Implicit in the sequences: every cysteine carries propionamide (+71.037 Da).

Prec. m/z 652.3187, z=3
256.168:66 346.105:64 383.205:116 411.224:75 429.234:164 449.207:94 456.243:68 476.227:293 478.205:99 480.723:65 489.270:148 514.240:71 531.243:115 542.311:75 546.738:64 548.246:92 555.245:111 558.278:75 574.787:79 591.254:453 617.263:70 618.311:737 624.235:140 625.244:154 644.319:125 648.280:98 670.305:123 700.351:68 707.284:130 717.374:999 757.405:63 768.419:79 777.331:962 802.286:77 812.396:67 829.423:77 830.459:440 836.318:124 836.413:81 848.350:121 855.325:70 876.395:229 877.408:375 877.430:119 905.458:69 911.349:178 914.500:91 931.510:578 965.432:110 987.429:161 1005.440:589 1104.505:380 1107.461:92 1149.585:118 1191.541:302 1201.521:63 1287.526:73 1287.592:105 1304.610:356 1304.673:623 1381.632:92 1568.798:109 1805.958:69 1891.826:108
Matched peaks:
y4	489.270
y5 +E	618.311
y6 +V	717.374
y7 +I	830.459
y8 +T	931.510
b5	624.235
b8 +TEG	911.349
y6-NH3	700.351
y8-NH3	914.500
y10-H2O^2	542.311
b3-H2O	346.105
b6-H2O	707.284
b7-H2O	836.318
b10-H2O	1107.461
Best candidate: M[Oxidation]TDIM[Oxidation]TEGITIVEDINK
Assignment confidence: probable
Formula: C81H139N19O32S2; Precursor error: +3.5 ppm; Explained intensity: 32%; Bond coverage: 7 of 16; From protein: Syntaxin-binding protein 1 (STXBP1, P61764); Position in protein: 47-63; Taxon: Homo sapiens; Observed mass: 1953.934 Da

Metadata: The material is from Homo sapiens. Recorded for this sample: material: cerebral cortex; clinical group: chronic traumatic encephalopathy; extract: sarkosyl-insoluble fraction. Proteins were proteolysed with trypsin. Instrument of acquisition: timsTOF Pro.